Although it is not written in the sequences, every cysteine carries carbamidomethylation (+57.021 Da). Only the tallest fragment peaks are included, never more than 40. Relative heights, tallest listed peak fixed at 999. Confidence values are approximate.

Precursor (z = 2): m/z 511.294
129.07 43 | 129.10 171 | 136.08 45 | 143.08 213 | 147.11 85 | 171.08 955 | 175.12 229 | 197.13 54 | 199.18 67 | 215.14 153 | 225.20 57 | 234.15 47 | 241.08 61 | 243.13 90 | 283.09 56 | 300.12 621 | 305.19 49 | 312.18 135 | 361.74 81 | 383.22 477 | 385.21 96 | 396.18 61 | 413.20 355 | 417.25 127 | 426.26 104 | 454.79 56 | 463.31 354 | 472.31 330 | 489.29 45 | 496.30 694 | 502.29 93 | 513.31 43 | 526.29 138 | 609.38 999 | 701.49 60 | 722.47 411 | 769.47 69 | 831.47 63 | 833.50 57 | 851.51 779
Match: (+42.01)-QEILLAHR
Reliability: very likely
Calculated mass: 1020.5716 Da
Explained intensity: 81%
Bonds covered: 7 of 7
Order taken from the database: none
Assignments:
| m/z | ion |
|---|---|
| 143.08 | a1 |
| 171.08 | b1 |
| 175.12 | y1 |
| 215.14 | internal-EI-CO |
| 243.13 | internal-EI |
| 283.09 | b2-NH3 |
| 300.12 | b2 |
| 305.19 | y5++ |
| 312.18 | y2 |
| 361.74 | y6++ |
| 383.22 | y3 |
| 385.21 | a3 |
| 396.18 | b3-NH3 |
| 413.20 | b3 |
| 417.25 | y7-H2O++ |
| 426.26 | y7++ |
| 496.30 | y4 |
| 502.29 | parent-H2O++ |
| 526.29 | b4 |
| 609.38 | y5 |
| 722.47 | y6 |
| 833.50 | y7-H2O |
| 851.51 | y7 |

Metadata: Conditions of this sample: run type: standard; material: synthetic tryptic peptide pool. Recorded with HCD fragmentation (instrument: Orbitrap Fusion ETD). Origin: chemical peptide synthesis.